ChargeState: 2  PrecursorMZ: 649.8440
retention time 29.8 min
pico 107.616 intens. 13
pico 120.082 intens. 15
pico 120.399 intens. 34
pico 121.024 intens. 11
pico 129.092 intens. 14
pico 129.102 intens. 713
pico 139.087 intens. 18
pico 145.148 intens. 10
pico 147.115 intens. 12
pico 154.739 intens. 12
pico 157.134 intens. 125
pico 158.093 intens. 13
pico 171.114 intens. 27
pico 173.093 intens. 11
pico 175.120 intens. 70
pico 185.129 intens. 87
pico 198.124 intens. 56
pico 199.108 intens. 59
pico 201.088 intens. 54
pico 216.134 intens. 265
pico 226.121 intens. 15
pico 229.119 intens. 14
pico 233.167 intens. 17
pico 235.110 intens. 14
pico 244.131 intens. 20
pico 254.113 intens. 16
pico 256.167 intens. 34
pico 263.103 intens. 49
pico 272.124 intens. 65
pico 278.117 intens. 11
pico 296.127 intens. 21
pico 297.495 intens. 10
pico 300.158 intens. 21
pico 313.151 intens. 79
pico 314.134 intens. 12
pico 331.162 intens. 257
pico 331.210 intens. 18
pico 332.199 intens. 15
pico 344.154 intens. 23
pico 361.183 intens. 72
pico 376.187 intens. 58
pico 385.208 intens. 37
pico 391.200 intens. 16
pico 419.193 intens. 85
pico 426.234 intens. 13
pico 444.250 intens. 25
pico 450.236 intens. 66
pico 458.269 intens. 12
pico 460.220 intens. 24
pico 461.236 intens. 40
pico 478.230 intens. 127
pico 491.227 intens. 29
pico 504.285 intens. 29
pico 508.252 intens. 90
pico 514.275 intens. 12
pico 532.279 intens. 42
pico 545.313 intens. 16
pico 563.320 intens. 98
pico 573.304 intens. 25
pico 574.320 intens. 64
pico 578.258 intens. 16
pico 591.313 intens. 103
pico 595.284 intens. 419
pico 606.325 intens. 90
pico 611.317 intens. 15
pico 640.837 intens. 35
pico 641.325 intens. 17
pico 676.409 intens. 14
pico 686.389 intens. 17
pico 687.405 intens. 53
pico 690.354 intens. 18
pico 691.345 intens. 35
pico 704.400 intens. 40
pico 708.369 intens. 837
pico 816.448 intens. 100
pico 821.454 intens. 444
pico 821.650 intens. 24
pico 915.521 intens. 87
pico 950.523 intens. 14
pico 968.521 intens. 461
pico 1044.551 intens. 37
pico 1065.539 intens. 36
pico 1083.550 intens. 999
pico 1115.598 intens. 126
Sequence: SKDFILSFGER
Reliability: very strong, 99%
Elemental formula: C59H91N15O18
Calculated mass: 1297.6667 Da
Mass error: +5.2 ppm
Matched intensity: 70%
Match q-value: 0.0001
Protein match: Aspartokinase (lysC, Q6LYH4)
Residues whose order the peaks leave open: G9-E10
Annotation: 120.082 [imm F], 158.093 [y1-17], 175.120 [y1], 198.124 [b2-18], 199.108 [b2-17], 216.134 [b2], 235.110 [internal-SF], 244.131 [internal-KD], 263.103 [internal-DF], 313.151 [b3-18], 314.134 [b3-17], 331.162 [b3], 344.154 [y3-17], 361.183 [y3], 376.187 [internal-DFI], 391.200 [internal-KDF], 450.236 [a4], 460.220 [b4-18], 461.236 [b8-17(2+)], 478.230 [b4], 491.227 [y4-17], 504.285 [internal-KDFI], 508.252 [y4], 563.320 [a5], 573.304 [b5-18], 578.258 [y5-17], 591.313 [b5], 595.284 [y5], 606.325 [y10(2+)], 640.837 [precursor-18(2+)], 641.325 [precursor-17(2+)], 686.389 [b6-18], 690.354 [y6-18], 691.345 [y6-17], 704.400 [b6], 708.369 [y6], 821.454 [y7], 968.521 [y8], 1065.539 [y9-18], 1083.550 [y9]
Likely co-fragmented peptide: AIAEVEILENAK (2+), giving 147.115 [y1], 185.129 [b2], 256.167 [b3], 385.208 [b4], 574.320 [y5], 687.405 [y6], 816.448 [y7], 915.521 [y8], 1115.598 [y10]

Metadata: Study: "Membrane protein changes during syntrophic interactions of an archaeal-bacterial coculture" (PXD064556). Species in the dataset: Nitratidesulfovibrio vulgaris str. Hildenborough and Methanococcus maripaludis S2. Proteins were digested with trypsin. Note that the data were acquired on Orbitrap Exploris 480 with HCD fragmentation.